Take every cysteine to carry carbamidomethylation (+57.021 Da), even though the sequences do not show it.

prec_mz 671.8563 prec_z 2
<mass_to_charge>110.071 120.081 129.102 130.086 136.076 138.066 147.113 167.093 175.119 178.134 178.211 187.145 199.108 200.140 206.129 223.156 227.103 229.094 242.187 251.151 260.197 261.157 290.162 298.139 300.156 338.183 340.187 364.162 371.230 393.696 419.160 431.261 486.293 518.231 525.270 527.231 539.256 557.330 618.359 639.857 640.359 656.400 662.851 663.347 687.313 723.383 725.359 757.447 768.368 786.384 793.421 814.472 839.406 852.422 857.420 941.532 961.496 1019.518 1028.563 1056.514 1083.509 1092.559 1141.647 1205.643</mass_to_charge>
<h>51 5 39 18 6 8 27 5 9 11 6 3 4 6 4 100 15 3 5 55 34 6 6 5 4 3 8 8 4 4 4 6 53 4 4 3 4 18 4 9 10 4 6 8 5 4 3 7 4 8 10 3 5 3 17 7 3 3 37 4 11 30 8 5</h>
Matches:
1) HISTM(+15.99)TVAPELK, probability 0.99
PTMs: oxidation on M5; Chemical formula: C58H99N15O19S; Mass error: +1.3 ppm; Explained intensity: 82%; Bond coverage: 9 of 11; Measured neutral mass: 1341.698 Da
Identified fragments:
| m/z | ion |
|---|---|
| 147.11 | y1+ |
| 260.20 | y2+ |
| 486.29 | y4+ |
| 557.33 | y5+ |
| 656.40 | y6+ |
| 757.45 | y7+ |
| 1092.56 | y10+ |
| 1205.64 | y11+ |
| 251.15 | b2+ |
| 338.18 | b3+ |
| 687.31 | b6+ |
| 786.38 | b7+ |
| 393.70 | b7++ |
| 857.42 | b8+ |
| 1083.51 | b10+ |
| 129.10 | y1-H2O+ |
| 130.09 | y1-NH3+ |
| 242.19 | y2-H2O+ |
| 371.23 | y3-H2O+ |
| 941.53 | y9-CH4SO+ |
| 1028.56 | y10-CH4SO+ |
| 1141.65 | y11-CH4SO+ |
| 768.37 | b7-H2O+ |
| 793.42 | b8-CH4SO+ |
| 839.41 | b8-H2O+ |
| 1019.52 | b10-CH4SO+ |
| 223.16 | a2+ |
| 639.86 | p-CH4SO++ |
| 662.85 | p-H2O++ |
| 663.35 | p-NH3++ |
| 199.11 | internal-PE-CO |
| 227.10 | internal-PE |
| 298.14 | internal-APE |
| 340.19 | internal-PEL |
| 110.07 | immonium H |
| 640.36 | p-CH4SO++ iso1 |

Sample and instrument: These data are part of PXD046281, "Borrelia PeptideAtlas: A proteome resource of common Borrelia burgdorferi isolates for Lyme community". Taxon: Borreliella burgdorferi. Experimental condition: run type: fraction series; strain: B31-5A4; extract: total proteome, high pH reversed-phase fractionation; fraction: fraction 14.